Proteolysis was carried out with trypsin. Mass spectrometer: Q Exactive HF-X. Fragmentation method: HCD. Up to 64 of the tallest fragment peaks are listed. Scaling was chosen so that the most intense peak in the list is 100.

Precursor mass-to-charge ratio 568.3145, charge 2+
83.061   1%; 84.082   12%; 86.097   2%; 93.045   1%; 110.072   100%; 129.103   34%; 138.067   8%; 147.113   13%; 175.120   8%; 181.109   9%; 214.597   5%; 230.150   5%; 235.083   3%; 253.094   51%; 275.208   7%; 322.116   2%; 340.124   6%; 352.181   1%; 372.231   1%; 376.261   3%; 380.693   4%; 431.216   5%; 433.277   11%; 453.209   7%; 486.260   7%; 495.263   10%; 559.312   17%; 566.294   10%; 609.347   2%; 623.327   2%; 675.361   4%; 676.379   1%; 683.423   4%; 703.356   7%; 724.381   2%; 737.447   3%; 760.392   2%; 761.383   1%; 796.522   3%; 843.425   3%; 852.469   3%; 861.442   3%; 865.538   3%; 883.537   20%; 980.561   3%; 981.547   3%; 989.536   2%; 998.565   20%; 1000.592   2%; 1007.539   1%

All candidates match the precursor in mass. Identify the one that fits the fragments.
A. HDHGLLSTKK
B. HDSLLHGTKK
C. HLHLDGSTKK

B
Per candidate, the matched b and y ions number 9 for A, 15 for B and 7 for C.

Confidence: 99%
Peak assignments:
110.072: immonium H
253.094: b2+
129.103: y1-H2O+
883.537: y8+
998.565: y9+
559.312: precursor-H2O++
147.113: y1+
84.082: immonium K-NH3
433.277: y4+
566.294: b5+
495.263: b9++
486.260: b9-H2O++
453.209: b4+
275.208: y2+
703.356: b6+
340.124: b3+
230.150: internal TK
431.216: b8++
683.423: y6+
675.361: a6+
380.693: b7++
980.561: y9-H2O+
981.547: y9-NH3+
235.083: b2-H2O+
86.097: immonium L/I
322.116: b3-H2O+
352.181: b6++